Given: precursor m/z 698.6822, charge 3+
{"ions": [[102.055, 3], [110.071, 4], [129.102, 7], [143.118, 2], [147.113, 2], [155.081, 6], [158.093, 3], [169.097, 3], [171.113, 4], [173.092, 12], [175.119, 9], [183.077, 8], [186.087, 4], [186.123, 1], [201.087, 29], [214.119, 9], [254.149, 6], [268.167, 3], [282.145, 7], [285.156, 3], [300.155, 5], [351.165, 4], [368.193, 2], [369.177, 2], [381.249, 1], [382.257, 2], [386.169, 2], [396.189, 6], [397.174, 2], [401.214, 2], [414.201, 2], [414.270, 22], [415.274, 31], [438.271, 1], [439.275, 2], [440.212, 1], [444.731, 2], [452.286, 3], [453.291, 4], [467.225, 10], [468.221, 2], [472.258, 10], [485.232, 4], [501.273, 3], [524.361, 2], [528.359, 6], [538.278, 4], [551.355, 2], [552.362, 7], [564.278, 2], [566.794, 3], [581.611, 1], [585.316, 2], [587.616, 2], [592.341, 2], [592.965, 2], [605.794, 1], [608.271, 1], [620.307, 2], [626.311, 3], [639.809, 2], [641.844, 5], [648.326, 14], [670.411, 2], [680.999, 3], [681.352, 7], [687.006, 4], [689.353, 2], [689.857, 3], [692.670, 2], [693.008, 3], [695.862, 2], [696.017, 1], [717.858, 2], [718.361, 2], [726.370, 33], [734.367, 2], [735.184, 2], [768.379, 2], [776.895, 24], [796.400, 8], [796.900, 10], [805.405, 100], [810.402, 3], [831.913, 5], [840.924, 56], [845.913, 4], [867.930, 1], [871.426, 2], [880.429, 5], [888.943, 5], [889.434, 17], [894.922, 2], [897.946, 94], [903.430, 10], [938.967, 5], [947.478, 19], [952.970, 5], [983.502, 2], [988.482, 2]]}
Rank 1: EAVNAGTGVYMLHGRHPER (99%)
Mods: none
Molecular formula: C89H140N30O27S
Backbone bonds with an ion: 13 of 18
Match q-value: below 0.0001
From protein: Glutamate 5-kinase (proB, B2UNZ7)
Location: 214-232
Species: Akkermansia muciniphila
Neutral mass: 2093.025 Da
Residues the ladder does not order: E1-A2, G8-V9, H13-R15, P17-E18
Ions assigned:
805.41: y14(2+)
897.95: y16(2+)
840.92: y15(2+)
726.37: y12(2+)
201.09: b2
776.90: y13(2+)
947.48: y17(2+)
889.43: y16-17(2+)
648.33: y10(2+)
173.09: a2
796.90: y14-18(2+) 13C
467.23: b5-18
214.12: internal-VN
175.12: y1
183.08: b2-18
796.40: y14-18(2+)
282.15: b3-18
396.19: b4-18
888.94: y16-18(2+)
300.16: b3
938.97: y17-17(2+)
831.91: y15-18(2+)
186.09: internal-NA
110.07: immonium H
538.28: y4
171.11: internal-AV
485.23: b5
102.06: a1
566.79: y9(2+)
285.16: internal-AVN
158.09: y1-17
693.01: prec-17(3+)
501.27: y8(2+)
414.20: b4
401.21: y3
397.17: b4-17
143.12: internal-AV-28
718.36: y12-17(2+) 13C
717.86: y12-17(2+)
768.38: y13-17(2+)
444.73: y7(2+)
734.37: y6-17
871.43: y7-17
639.81: y10-17(2+)
186.12: internal-VN-28

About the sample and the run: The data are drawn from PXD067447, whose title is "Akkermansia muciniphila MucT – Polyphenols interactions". The sample was obtained from Akkermansia muciniphila ATCC BAA-835. The sample was digested using trypsin. The instrument in this experiment was Orbitrap Exploris 480; ions were fragmented by HCD.